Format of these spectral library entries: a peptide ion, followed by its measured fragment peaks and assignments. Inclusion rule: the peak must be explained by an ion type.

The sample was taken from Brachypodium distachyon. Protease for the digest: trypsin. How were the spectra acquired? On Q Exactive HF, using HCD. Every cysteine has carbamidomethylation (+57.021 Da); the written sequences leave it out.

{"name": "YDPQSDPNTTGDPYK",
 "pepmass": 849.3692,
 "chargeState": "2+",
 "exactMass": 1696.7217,
 "peak_list": {"129.10": [18, "y1-H2O"], "130.09": [8, "y1-NH3"], "136.08": [25, "Imm-Y"], "147.11": [17, "y1"], "198.12": [23, "internal PQ-CO"], "212.10": [4, "internal PN"], "216.10": [4, "internal QS"], "226.12": [95, "internal PQ"], "233.13": [8, "internal PY-CO"], "251.10": [13, "a2"], "261.12": [11, "internal PY"], "279.10": [12, "b2"], "295.14": [4, "internal PQS-H2O"], "310.18": [9, "y2"], "313.15": [25, "internal PQS"], "331.13": [5, "internal QSD"], "341.15": [4, "internal DPQ"], "407.23": [84, "y3"], "428.18": [76, "internal DPQS"], "504.21": [5, "b4"], "522.26": [4, "y4"], "579.28": [14, "y5"], "586.25": [31, "internal PNTTGD"], "680.33": [12, "y6"], "701.31": [7, "y13-H2O(2+)"], "701.81": [11, "y13-NH3(2+)"], "706.27": [4, "b6"], "710.32": [52, "y13(2+)"], "781.37": [7, "y7"], "895.42": [5, "y8"], "975.45": [3, "y9-NH3"], "992.47": [100, "y9"], "1107.50": [18, "y10"], "1194.53": [51, "y11"], "1305.57": [6, "y12-NH3"], "1322.60": [5, "y12"], "1419.65": [5, "y13"]}}
ID confidence: very strong

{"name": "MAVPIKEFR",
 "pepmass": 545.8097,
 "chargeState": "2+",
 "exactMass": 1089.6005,
 "peak_list": {"112.09": [4, "Imm-R-NH3"], "120.08": [16, "Imm-F"], "143.12": [8, "internal AV-CO"], "158.09": [5, "y1-NH3"], "169.13": [7, "internal VP-CO"], "171.11": [13, "internal AV"], "175.09": [30, "a2"], "175.12": [28, "y1"], "183.15": [18, "internal PI-CO"], "197.13": [6, "internal VP"], "203.08": [100, "b2"], "211.14": [11, "internal PI"], "302.15": [13, "b3"], "322.19": [19, "y2"], "395.23": [32, "y6(2+)"], "451.23": [5, "y3"], "579.32": [17, "y4"], "692.40": [11, "y5"], "789.46": [85, "y6"], "959.56": [6, "y8"]}}
ID confidence: very strong